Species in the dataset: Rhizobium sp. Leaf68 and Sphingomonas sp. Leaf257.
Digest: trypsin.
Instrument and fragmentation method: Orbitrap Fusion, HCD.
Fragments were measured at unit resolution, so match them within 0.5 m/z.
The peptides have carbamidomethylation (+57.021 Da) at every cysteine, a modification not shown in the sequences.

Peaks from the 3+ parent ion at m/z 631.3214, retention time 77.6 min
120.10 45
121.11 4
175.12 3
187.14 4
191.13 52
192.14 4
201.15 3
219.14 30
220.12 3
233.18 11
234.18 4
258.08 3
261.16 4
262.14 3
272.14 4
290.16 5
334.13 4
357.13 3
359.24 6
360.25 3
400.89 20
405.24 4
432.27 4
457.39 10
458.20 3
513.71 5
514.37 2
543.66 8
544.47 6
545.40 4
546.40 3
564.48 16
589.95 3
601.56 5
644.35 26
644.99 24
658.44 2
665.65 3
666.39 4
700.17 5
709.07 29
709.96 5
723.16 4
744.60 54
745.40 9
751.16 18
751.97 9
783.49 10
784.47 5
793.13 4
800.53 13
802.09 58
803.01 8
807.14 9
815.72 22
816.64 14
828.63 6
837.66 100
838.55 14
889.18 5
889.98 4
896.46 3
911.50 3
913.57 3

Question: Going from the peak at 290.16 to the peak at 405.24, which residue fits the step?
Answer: The step is 115.08; aspartate (D) has residue mass 115.03 and matches it.

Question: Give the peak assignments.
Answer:
120.10 → immonium F
175.12 → y1
191.13 → a2
201.15 → b2-18
219.14 → b2
290.16 → b3
400.89 → y7^2
405.24 → b4
457.39 → y8^2
564.48 → y10^2
644.35 → y11^2
709.07 → y12^2
744.60 → y13^2
783.49 → y7-17
784.47 → y7-17 iso1
800.53 → y7
802.09 → y14^2
837.66 → y15^2
913.57 → y8

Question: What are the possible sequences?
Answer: AFADAECTILPGFARPR - secure, 99%

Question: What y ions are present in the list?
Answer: y1, y7, y8, y10, y11, y12, y13, y14 and y15.

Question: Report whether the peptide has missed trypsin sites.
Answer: It has none.

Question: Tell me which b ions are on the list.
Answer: b2, b3 and b4.